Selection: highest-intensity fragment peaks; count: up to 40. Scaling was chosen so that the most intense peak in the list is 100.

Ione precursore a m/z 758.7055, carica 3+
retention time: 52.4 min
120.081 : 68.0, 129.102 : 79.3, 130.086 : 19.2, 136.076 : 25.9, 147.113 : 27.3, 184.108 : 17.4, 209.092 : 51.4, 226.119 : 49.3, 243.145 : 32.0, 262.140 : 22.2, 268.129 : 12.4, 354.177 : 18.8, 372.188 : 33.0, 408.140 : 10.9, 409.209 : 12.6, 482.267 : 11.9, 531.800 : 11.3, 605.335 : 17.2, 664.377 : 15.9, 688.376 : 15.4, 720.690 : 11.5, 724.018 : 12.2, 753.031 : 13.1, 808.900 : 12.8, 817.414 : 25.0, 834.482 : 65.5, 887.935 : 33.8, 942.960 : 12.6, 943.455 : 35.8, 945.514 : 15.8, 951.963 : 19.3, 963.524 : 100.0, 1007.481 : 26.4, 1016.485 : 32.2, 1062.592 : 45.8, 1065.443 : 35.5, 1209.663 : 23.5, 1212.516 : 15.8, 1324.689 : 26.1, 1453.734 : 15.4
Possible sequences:
1) NKEQGTYEDFVEGLRVFDK [near certain]
Theoretical neutral mass: 2273.0964 Da; Intensity explained: 88%; Measured neutral mass: 2273.095 Da; Stretches of unproven order: G5-T6, G13-L14, R15-V16
Fragment ions: 147.11 [y1 +K], 262.14 [y2 +D], 409.21 [y3 +F], 664.38 [y5 +RV], 834.48 [y7 +GL], 963.52 [y8 +E], 482.27 [y8++], 1062.59 [y9 +V], 531.80 [y9++], 1209.66 [y10 +F], 605.34 [y10++], 1324.69 [y11 +D], 1453.73 [y12 +E], 808.90 [y13++ +Y], 887.94 [y15++ +GT], 951.96 [y16++ +Q], 1016.49 [y17++ +E], 720.69 [y18+++ +K], 243.15 [b2 +NK], 372.19 [b3 +E], 1065.44 [b9], 1212.52 [b10 +F], 129.10 [y1-H2O], 130.09 [y1-NH3], 945.51 [y8-H2O], 942.96 [y16-H2O++], 943.46 [y16-NH3++], 1007.48 [y17-H2O++], 226.12 [b2-NH3], 354.18 [b3-H2O], 753.03 [parent-NH3+++], 408.14 [int(YED)], 120.08 [immonium F], 136.08 [immonium Y]

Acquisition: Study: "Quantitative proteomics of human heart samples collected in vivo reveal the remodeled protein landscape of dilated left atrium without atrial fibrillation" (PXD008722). Sampled organism(s): Homo sapiens. Proteins were cut into peptides with trypsin. Tandem mass spectra were obtained on Q Exactive by means of HCD fragmentation.